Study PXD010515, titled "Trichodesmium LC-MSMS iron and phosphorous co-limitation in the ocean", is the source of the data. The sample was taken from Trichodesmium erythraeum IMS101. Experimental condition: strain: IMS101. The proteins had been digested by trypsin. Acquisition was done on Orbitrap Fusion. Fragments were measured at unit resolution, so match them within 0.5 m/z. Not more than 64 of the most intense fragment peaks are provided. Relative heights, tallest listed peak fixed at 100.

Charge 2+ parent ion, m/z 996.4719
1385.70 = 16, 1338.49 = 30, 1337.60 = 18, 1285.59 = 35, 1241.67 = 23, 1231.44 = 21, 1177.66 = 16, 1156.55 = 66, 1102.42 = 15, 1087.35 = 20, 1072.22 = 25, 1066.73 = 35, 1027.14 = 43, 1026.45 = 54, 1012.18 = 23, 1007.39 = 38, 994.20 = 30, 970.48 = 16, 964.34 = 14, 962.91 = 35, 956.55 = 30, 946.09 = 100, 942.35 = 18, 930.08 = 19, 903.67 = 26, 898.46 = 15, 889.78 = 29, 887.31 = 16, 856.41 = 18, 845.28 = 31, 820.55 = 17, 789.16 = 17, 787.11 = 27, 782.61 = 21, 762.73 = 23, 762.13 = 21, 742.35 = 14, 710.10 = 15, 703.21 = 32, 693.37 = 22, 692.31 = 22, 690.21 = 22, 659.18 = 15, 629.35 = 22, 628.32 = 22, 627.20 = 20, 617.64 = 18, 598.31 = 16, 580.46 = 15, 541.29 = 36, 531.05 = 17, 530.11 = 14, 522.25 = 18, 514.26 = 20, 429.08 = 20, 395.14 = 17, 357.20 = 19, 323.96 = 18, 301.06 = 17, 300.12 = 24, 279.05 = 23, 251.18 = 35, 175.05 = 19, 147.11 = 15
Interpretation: DYQNWEAETINSPSPIK [confident]
Mods: none | Mass error: +1.0 ppm | Matched intensity: 20% | Bond coverage: 9 of 16 | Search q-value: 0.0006 | Protein match: Photosystem I assembly BtpA (Tery_4795, Q10VH8) | Location: 272-288 | Neutral mass: 1990.929 Da
Annotated peaks:
147.11	y1
251.18	a2
279.05	b2
357.20	y3
541.29	y5
628.32	y6
690.21	b5-NH3
742.35	y7
956.55	y9
1156.55	y11
1285.59	y12